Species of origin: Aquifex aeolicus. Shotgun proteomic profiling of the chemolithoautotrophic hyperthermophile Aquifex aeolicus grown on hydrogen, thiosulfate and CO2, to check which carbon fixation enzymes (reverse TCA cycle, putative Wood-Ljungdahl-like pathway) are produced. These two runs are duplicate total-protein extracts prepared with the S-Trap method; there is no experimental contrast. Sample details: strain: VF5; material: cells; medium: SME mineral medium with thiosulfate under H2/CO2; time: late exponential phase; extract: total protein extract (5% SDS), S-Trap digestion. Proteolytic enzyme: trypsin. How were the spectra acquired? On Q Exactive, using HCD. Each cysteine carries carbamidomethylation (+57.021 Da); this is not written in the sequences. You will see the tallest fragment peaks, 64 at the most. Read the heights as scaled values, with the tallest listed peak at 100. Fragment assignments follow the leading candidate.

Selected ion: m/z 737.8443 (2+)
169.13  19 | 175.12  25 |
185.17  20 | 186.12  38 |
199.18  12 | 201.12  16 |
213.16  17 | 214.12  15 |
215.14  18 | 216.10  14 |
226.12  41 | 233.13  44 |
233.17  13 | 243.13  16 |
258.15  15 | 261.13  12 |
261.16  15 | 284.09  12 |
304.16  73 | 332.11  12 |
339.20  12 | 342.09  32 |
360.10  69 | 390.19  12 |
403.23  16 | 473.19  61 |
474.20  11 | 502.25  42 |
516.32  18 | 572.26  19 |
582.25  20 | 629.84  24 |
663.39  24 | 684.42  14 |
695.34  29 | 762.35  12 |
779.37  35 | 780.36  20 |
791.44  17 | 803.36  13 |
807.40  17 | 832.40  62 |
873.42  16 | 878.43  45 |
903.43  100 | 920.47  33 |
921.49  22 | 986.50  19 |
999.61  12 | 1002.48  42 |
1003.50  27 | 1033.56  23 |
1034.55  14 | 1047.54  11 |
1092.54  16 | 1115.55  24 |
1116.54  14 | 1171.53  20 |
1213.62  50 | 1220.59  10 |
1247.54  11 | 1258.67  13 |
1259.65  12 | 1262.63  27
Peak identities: 175.12: y_1; 304.16: y_2; 332.11: a_3; 342.09: b_3-H2O; 360.10: b_3; 473.19: b_4; 572.26: b_5; 582.25: y_4; 695.34: y_5; 762.35: b_7-H2O; 780.36: b_7; 832.40: y_6; 903.43: y_7; 1171.53: b_10
Ranking: {"(+27.99)-DSELVAHLYDER": 0.80, "other": 0.20}
Observed mass: 1473.674 Da